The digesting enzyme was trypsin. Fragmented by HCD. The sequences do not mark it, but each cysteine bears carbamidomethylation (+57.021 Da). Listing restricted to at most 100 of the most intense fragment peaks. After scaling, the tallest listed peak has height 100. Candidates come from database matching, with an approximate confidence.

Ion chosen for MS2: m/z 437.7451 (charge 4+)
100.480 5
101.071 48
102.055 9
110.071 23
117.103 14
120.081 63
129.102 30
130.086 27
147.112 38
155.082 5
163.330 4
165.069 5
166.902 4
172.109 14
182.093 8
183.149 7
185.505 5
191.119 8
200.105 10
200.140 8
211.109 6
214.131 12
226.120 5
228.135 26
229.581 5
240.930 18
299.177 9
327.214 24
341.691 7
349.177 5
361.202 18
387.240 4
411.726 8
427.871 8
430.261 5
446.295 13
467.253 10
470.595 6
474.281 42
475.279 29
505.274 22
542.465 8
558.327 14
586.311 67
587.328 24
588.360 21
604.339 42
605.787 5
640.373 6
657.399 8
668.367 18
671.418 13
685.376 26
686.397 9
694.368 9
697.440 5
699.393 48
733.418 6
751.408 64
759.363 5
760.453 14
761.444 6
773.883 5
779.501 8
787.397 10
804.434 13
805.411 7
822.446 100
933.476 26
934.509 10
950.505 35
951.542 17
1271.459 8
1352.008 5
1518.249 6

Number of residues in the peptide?
15 residues.

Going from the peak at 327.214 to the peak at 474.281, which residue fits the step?
Gap: 147.067 | Match: phenylalanine (F) | Residue mass: 147.068

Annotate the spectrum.
101.071,imm(Q)
120.081,imm(F)
129.102,y1-H2O
130.086,y1-NH3
147.112,y1
172.109,int QA-CO
200.105,int QA
200.140,int QV-CO
214.131,int GR
226.120,int PQ
228.135,int QV
327.214,b3
411.726,y7 2+
474.281,b4
505.274,y4
604.339,y5
699.393,b6
751.408,y6
804.434,y7-H2O
822.446,y7
933.476,y8-NH3
950.505,y8

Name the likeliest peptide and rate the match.
LGRFPQVQAFVRSDK (prob. 99%)

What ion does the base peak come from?
m/z 822.446 is identified as y7, representing the last 7 residues (AFVRSDK), charge 1+.

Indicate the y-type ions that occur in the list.
y1, y4, y5, y6, y7 and y8.